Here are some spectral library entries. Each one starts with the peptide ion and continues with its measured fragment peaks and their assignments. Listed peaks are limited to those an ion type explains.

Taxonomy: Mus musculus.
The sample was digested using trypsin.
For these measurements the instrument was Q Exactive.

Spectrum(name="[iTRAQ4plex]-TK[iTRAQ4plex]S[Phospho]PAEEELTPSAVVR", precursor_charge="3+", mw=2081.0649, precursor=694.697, msms=[(102.06, 31, "imm(E)"), (112.09, 5, "imm(R-NH3)"), (141.10, 4, "internal PA-CO"), (145.11, 17, "intact tag"), (158.09, 8, "y1-NH3"), (167.08, 9, "internal PS-H2O"), (169.10, 8, "internal PA"), (175.12, 43, "y1"), (185.09, 5, "internal PS"), (215.14, 4, "internal LT"), (218.16, 4, "a1"), (246.16, 4, "b1"), (256.13, 14, "internal PSA"), (257.16, 8, "y2-NH3"), (259.09, 9, "internal EE"), (259.68, 4, "b2++"), (274.19, 4, "y2"), (294.19, 53, "b3-H3PO4++"), (298.14, 4, "internal PAE"), (314.69, 4, "y6++"), (342.72, 14, "b4-H3PO4++"), (355.20, 14, "internal PSAV"), (378.24, 23, "b5-H3PO4++"), (442.76, 43, "b6-H3PO4++"), (444.29, 10, "y4"), (507.28, 45, "b7-H3PO4++"), (531.33, 22, "y5"), (556.27, 3, "b7++"), (571.80, 57, "b8-H3PO4++"), (587.38, 23, "b3-H3PO4"), (610.37, 4, "y6-H2O"), (620.79, 3, "b8++"), (621.29, 4, "b8++ 13C"), (628.38, 100, "y6"), (729.43, 35, "y7"), (755.46, 4, "b5-H3PO4"), (842.51, 25, "y8"), (884.51, 8, "b6-H3PO4"), (971.55, 11, "y9"), (1013.55, 9, "b7-H3PO4"), (1100.59, 10, "y10"), (1142.58, 8, "b8-H3PO4")])
Assignment confidence: very high, 99%

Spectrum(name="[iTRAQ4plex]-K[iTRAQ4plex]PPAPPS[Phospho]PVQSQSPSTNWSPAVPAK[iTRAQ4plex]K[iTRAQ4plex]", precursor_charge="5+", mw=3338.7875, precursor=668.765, msms=[(101.07, 16, "imm(Q)"), (141.10, 9, "internal PA-CO"), (145.11, 5, "intact tag"), (157.10, 16, "internal SP-CO"), (159.09, 26, "imm(W)"), (167.08, 10, "internal SP-H2O"), (169.10, 32, "internal PA"), (185.09, 18, "internal SP"), (198.09, 8, "internal QS-H2O"), (216.10, 16, "internal QS"), (256.13, 20, "internal SPA"), (266.15, 8, "internal PPA"), (268.17, 11, "internal PAV"), (291.22, 8, "y1"), (301.13, 7, "internal NW"), (325.19, 6, "internal PVQ"), (341.73, 12, "b4++"), (366.25, 43, "y4++"), (400.18, 6, "internal SQSP"), (415.79, 14, "y5++"), (417.31, 29, "b1"), (473.29, 22, "b7-H3PO4++"), (499.83, 43, "y7++"), (521.82, 10, "b8-H3PO4++"), (543.35, 14, "y8++"), (563.41, 9, "y2"), (571.35, 13, "b9-H3PO4++"), (620.34, 12, "b9++"), (634.45, 5, "y3"), (635.38, 10, "b10-H3PO4++"), (636.38, 12, "y9++"), (654.45, 5, "a4"), (682.45, 44, "b4"), (684.37, 6, "b10++"), (731.50, 100, "y4"), (830.57, 9, "y5"), (901.61, 5, "y6"), (945.57, 6, "b7-H3PO4"), (998.66, 26, "y7"), (1085.69, 10, "y8")])
Assignment confidence: very high, 99%

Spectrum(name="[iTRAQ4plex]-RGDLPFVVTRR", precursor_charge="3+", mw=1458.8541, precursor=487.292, msms=[(112.09, 22, "imm(R-NH3)"), (120.08, 6, "imm(F)"), (145.11, 5, "intact tag"), (157.11, 4, "y1-H2O"), (158.09, 7, "y1-NH3"), (175.12, 100, "y1"), (216.64, 4, "y3++"), (217.13, 7, "internal PF-CO"), (237.13, 79, "b3++"), (245.13, 16, "internal PF"), (293.68, 30, "b4++"), (315.70, 5, "y5++"), (342.20, 50, "b5++"), (415.24, 14, "y3-NH3"), (429.25, 5, "y7-NH3++"), (432.27, 14, "y3"), (437.77, 6, "y7++"), (456.23, 23, "b3-NH3"), (456.29, 4, "internal VVTR"), (473.26, 66, "b3"), (481.62, 22, "precursor-NH3+++"), (494.31, 17, "y8++"), (514.31, 31, "y4-NH3"), (531.34, 21, "y4"), (569.32, 21, "b4-NH3"), (580.33, 14, "y10++"), (586.34, 59, "b4"), (613.38, 23, "y5-NH3"), (630.40, 5, "y5"), (760.45, 14, "y6-NH3"), (777.47, 5, "y6"), (802.47, 25, "a6"), (830.46, 23, "b6"), (929.53, 5, "b7")])
Assignment confidence: very high, 99%